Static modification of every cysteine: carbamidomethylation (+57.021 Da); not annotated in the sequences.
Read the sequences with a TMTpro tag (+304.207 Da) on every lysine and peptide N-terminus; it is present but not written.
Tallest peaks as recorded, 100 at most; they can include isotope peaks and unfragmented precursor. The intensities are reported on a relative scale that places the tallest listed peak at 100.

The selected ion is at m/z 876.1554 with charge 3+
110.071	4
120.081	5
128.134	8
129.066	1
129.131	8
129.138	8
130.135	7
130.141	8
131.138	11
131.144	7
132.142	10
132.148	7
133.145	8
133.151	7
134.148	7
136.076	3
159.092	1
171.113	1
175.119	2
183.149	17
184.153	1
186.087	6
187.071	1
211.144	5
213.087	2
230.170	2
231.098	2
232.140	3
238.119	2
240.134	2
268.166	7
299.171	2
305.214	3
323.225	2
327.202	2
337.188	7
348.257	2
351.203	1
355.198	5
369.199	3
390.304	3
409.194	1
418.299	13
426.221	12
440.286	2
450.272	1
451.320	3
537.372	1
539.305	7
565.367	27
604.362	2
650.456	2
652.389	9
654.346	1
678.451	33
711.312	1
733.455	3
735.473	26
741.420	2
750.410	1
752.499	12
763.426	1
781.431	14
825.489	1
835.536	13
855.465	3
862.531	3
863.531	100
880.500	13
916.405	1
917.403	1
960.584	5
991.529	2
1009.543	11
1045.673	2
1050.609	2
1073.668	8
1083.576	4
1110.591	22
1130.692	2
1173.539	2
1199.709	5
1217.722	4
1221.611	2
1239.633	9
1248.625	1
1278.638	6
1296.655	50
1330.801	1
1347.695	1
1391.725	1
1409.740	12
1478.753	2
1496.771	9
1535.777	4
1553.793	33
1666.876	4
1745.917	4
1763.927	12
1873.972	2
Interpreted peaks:
- 175.119: y1 +R
- 232.140: y2 +G
- 369.199: y3 +H
- 426.221: y4 +G
- 539.305: y5 +L
- 652.389: y6 +L
- 781.431: y7 +E
- 880.500: y8 +V
- 1009.543: y9 +E
- 1110.591: y10 +T
- 1239.633: y11 +E
- 1296.655: y12 +G
- 1409.740: y13 +L
- 1496.771: y14 +S
- 1553.793: y15 +G
- 1666.876: y16 +I
- 1763.927: y17 +P
- 418.299: b1 +L
- 565.367: b2 +F
- 678.451: b3 +L
- 735.473: b4 +G
- 863.531: b5 +Q
- 960.584: b6 +P
- 1073.668: b7 +I
- 1130.692: b8 +G
- 1217.722: b9 +S
- 1330.801: b10 +L
- 409.194: y4-NH3
- 763.426: y7-H2O
- 991.529: y9-H2O
- 1278.638: y12-H2O
- 1391.725: y13-H2O
- 1478.753: y14-H2O
- 1535.777: y15-H2O
- 1745.917: y17-H2O
- 1873.972: y18-H2O
- 1199.709: b9-H2O
- 390.304: a1
- 537.372: a2
- 650.456: a3
- 835.536: a5
- 1045.673: a7
- 171.113: int(LG)
- 183.149: int(PI-CO)
- 186.087: int(GQ)
- 187.071: int(GE)
- 211.144: int(PI)
- 213.087: int(ET-H2O)
- 231.098: int(ET)
- 268.166: int(PIG)
- 299.171: int(LGQ)
- 355.198: int(PIGS)
- 110.071: Imm-H
- 120.081: Imm-F
- 305.214: whole tag
- 128.134: reporter
- 129.131: reporter
- 129.138: reporter
- 130.135: reporter
- 130.141: reporter
- 131.138: reporter
- 131.144: reporter
- 132.142: reporter
- 132.148: reporter
- 133.145: reporter
- 133.151: reporter
- 134.148: reporter
- 184.153: int(PI-CO) M+1
Top hit: LFLGQPIGSLGETEVELLGHGR - 99%
Modified residues: only the fixed ones; Chemical formula: C112[13C]7H193N29[15N]2O35; Monoisotopic mass: 2625.4451 Da; Intensity explained: 90%; Backbone bonds with an ion: 21 of 21; Source protein: Plasma alpha-L-fucosidase (Fuca2, Q6AYS4); Protein positions: 400-421; Taxon: Rattus norvegicus; Precursor neutral mass: 2625.444 Da; Order not fixed by the main ion series: none

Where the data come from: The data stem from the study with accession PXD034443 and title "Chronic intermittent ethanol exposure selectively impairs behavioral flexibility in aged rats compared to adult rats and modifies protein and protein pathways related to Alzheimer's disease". This one is from Rattus norvegicus. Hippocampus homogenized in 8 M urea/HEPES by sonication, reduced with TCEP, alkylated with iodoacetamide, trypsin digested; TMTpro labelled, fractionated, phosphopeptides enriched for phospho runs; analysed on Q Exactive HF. Experimental condition: material: hippocampus; time: aged (70 weeks old at start); tmt mix: ethanol gavage and water gavage rats; fraction: 10. Digested with trypsin. Instrument | Q Exactive HF.